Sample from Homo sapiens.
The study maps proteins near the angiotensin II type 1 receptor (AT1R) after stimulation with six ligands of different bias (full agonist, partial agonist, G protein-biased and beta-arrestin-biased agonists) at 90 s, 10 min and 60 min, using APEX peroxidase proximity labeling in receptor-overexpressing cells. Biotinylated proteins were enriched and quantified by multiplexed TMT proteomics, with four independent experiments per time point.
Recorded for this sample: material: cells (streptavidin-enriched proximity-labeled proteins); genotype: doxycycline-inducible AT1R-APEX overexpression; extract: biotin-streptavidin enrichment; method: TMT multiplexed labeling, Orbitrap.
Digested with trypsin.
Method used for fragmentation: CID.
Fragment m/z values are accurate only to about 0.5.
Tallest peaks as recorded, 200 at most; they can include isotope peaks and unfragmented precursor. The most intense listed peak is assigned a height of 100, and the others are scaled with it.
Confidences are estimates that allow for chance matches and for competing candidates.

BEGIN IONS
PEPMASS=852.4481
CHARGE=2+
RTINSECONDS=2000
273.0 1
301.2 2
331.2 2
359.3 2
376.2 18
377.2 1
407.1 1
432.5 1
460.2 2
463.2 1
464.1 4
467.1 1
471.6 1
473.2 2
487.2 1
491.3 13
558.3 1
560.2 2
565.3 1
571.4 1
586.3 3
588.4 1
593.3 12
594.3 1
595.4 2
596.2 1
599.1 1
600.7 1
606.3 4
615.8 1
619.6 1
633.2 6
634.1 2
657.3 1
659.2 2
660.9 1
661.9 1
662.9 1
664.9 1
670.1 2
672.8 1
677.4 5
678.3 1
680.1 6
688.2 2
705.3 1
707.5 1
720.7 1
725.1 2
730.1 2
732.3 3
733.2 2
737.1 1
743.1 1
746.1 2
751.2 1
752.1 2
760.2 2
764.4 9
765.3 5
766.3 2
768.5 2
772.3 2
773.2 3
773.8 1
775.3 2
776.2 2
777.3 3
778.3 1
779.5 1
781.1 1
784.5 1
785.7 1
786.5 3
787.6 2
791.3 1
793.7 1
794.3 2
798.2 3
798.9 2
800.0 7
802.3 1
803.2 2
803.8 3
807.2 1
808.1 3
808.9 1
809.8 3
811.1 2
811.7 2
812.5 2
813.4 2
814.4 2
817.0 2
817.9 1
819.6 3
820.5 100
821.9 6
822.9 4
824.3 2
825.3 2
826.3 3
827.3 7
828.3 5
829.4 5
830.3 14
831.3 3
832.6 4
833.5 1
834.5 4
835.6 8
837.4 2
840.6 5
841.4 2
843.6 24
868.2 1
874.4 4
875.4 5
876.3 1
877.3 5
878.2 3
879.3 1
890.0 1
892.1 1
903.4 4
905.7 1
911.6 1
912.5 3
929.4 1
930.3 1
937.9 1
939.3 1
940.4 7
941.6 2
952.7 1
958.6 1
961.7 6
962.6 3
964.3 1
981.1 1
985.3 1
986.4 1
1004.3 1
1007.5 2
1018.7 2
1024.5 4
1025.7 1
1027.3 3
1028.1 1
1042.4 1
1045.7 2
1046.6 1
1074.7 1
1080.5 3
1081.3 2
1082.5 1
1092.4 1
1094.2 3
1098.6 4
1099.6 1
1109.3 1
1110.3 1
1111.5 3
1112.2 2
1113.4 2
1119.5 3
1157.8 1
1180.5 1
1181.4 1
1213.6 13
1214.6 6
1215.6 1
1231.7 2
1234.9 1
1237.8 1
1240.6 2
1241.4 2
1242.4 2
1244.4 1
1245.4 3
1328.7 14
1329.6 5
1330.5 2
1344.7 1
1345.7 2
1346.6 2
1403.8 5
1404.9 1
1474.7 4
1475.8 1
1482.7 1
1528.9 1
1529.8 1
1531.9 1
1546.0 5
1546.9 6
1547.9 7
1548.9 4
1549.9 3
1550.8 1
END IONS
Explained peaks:
301.2 b1
376.2 y1
377.2 y1 isotope
464.1 b2
473.2 y2-H2O
491.3 y2
593.3 b3
594.3 b3 isotope
606.3 y3
659.2 y4-H2O
677.4 y4
678.3 y4 isotope
764.4 y5
765.3 y5 isotope
827.3 b5
828.3 b5 isotope
843.6 parent-H2O++
912.5 a6
940.4 b6
941.6 b6 isotope
1007.5 y7-NH3
1024.5 y7
1025.7 y7 isotope
1027.3 b7
1028.1 b7 isotope
1080.5 b8-H2O
1081.3 b8-H2O isotope
1098.6 b8
1099.6 b8 isotope
1111.5 y8
1213.6 b9
1214.6 b9 isotope
1328.7 b10
1329.6 b10 isotope
Peptide matches: {"[+229.1629]-AYESFLSADDK[+229.1629]": "near certain"}
Calculated monoisotopic mass: 1702.8820 Da; Precursor error: -0.2 ppm; Share of listed intensity explained: 29%; Bonds covered: 10 of 10; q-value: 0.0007; Species: Homo sapiens; Cleavage: one end was not made by the enzyme